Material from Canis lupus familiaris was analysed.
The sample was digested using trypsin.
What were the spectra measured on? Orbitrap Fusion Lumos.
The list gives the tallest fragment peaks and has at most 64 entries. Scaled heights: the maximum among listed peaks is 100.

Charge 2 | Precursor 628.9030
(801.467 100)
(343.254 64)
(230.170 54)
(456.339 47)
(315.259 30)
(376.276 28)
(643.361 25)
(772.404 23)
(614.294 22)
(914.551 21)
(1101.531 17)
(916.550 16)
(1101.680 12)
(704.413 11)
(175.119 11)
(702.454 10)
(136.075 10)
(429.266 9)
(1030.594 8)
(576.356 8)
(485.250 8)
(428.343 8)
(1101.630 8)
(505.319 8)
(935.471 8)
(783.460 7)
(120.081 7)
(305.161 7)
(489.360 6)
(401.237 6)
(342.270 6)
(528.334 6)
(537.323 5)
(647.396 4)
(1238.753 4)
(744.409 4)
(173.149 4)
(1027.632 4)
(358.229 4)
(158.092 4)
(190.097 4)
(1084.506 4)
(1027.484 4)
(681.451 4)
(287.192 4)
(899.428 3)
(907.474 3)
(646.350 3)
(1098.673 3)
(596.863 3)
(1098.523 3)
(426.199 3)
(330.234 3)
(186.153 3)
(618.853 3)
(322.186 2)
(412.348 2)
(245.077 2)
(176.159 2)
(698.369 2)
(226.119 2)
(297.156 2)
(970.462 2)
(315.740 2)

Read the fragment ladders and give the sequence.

Charge 2+ and m/z 628.9030 put the neutral mass of the precursor at 1255.791 Da.

Start at 19.018 (water plus a proton) and follow the y series from the C-terminus:
y1 376.276: +357.258 = K(+229.16)
y2 505.319: +129.043 = E
y3 576.356: +71.037 = A
y4 647.396: +71.040 = A
y5 704.413: +57.017 = G
y6 801.467: +97.054 = P
y7 914.551: +113.084 = L/I
From the end of the y ladder to the whole peptide (MH+): 342.25 = L/I with the terminal +229.16

The b ladder begins at 1.007 (a proton) and is read from the N-terminus:
b1 343.254: +342.247 = L/I with the terminal +229.16
b2 456.339: +113.085 = L/I
b ion 681.451: +225.112 = a gap (could be P + Q, in either order)
Spacing between the final b ion and MH+ minus water: 557.34 = a gap, not read here

Matched to (+229.16)-IIPGAAEK(+229.16), 1255.791 Da calc. The masses do not tell L from I, so that choice is not read from the ladders.

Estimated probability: 0.99
Labelled peaks: 376.276: y(1), 505.319: y(2), 576.356: y(3), 647.396: y(4), 704.413: y(5), 801.467: y(6), 401.237: y(6)^2, 914.551: y(7), 343.254: b(1), 456.339: b(2), 681.451: b(5), 783.460: y(6)-H2O, 315.259: a(1), 428.343: a(2), 226.119: int. PGA, 297.156: int. PGAA, 426.199: int. PGAAE, 230.170: whole tag